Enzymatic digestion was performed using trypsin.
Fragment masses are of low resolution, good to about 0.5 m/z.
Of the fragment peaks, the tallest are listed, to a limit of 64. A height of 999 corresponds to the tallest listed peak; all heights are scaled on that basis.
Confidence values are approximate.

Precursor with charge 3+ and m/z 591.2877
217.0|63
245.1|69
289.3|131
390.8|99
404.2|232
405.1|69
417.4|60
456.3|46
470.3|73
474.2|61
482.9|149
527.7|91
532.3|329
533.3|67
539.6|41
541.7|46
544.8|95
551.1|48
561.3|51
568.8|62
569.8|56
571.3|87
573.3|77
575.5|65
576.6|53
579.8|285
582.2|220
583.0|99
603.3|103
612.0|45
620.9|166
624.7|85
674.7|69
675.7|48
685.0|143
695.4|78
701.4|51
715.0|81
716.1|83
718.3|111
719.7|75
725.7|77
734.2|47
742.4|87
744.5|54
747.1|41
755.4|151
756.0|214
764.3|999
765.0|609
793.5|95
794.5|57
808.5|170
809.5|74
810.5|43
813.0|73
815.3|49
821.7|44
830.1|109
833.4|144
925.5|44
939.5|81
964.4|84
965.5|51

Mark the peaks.
289.3: y2
404.2: y3
532.3: y4
603.3: y5
718.3: y6
833.4: y7
964.4: y8
482.9: y8²⁺
715.0: y12²⁺
764.3: y13²⁺
830.1: y14²⁺
245.1: b2
582.2: b5
695.4: b6
808.5: b7
939.5: b8
470.3: b8²⁺
527.7: b9²⁺
620.9: b11²⁺
685.0: b12²⁺
742.4: b13²⁺
755.4: y13-H2O²⁺
405.1: y3+i
533.3: y4+i
809.5: b7+i
965.5: y8+i

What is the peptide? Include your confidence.
1. IMVTHLLMDDAQDNR (confident)

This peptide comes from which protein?
AprA (aprA, A8JZM3, Bathymodiolus thermophilus), residues 166 to 180.